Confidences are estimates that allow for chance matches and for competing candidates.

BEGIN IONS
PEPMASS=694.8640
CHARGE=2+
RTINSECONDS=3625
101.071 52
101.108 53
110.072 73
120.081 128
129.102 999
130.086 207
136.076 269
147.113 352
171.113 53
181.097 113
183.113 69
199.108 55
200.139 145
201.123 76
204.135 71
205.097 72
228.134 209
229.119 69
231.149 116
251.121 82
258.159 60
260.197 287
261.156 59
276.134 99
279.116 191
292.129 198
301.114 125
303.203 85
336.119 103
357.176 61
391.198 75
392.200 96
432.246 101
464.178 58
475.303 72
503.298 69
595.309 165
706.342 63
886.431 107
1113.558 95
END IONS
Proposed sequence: KFGAVYQYGDIK
Est. probability: 99%
Formula: C66H97N15O18
Monoisotopic mass: 1387.7136 Da
Error: -0.1 ppm
Backbone bonds with an ion: 6 of 11
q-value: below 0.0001
Source protein: Thioredoxin reductase (trxB, P66010)
Taxon: Staphylococcus aureus
Neutral mass: 1387.713 Da
Stretches of unproven order: K1-F2, G3-V5, Y6-Q7, G9-D10
What each peak is: 147.113 y1 | 260.197 y2 | 432.246 y4 | 595.309 y5 | 886.431 y7 | 1113.558 y10 | 503.298 b5 | 129.102 y1-H2O | 130.086 y1-NH3 | 706.342 y6-NH3 | 258.159 b2-H2O | 101.108 a1 | 475.303 a5 | 228.134 int. GAV | 276.134 int. FGA | 336.119 int. YGD | 391.198 int. VYQ | 464.178 int. QYGD | 101.071 immonium Q | 120.081 immonium F | 136.076 immonium Y

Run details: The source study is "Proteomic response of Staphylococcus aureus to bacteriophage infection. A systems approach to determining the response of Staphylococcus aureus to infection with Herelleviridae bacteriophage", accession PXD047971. This sample is of Staphylococcus aureus origin. The sample: strain: SA191REV (sequence type 239); material: cells; medium: LB. The proteins had been digested by trypsin. Spectrometer: Q Exactive HF.